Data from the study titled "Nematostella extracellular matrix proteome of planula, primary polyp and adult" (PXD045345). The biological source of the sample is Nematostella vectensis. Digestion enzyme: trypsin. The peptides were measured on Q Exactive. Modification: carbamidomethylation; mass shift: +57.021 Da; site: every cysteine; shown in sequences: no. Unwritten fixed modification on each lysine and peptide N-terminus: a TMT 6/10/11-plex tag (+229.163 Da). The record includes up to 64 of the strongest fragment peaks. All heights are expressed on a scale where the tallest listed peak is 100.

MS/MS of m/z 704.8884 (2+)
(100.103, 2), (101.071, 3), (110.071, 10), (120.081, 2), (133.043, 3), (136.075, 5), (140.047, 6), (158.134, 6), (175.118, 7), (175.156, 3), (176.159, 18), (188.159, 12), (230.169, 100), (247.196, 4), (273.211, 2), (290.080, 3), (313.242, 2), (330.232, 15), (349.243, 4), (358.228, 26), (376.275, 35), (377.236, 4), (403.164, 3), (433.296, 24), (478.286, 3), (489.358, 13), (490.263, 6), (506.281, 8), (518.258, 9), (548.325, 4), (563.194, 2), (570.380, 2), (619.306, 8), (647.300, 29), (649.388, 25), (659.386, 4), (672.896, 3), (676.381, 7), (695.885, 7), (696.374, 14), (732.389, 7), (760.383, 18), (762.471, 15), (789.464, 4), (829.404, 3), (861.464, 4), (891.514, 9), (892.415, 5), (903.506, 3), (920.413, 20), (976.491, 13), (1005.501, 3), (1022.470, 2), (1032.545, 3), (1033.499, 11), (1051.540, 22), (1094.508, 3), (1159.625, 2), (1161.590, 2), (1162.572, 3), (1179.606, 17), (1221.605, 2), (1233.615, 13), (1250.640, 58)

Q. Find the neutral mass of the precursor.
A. By the relation M = (m/z − 1.00728) × 2, M is 1407.762 Da.

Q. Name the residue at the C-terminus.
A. K = lysine.

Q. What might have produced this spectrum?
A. QCEICLK
Certainty: very high
Alternative assignments: none found

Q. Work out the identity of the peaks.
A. 230.169: cleaved tag, 376.275: y1, 647.300: b3, 358.228: b1, 649.388: y3, 1051.540: y6, 920.413: b5, 760.383: b4, 330.232: a1, 762.471: y4, 696.374: p-NH3++, 489.358: y2, 1033.499: b6, 891.514: y5, 518.258: b2, 619.306: a3, 732.389: a4, 695.885: p-H2O++, 490.263: a2, 892.415: a5, 290.080: internal CE, 133.043: imm C(cam), 1005.501: a6, 403.164: internal CEI, 101.071: imm Q, 563.194: internal CEIC

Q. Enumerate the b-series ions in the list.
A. b1, b2, b3, b4, b5 and b6.

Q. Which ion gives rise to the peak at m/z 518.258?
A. The ion observed at m/z 518.258 is b2. It represents the first 2 residues (QC), charge 1+.

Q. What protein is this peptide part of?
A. Uncharacterized protein (NEMVEDRAFT_v1g105385, A7S5D2), residues 474 to 480.

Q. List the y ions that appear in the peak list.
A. y1, y2, y3, y4, y5 and y6.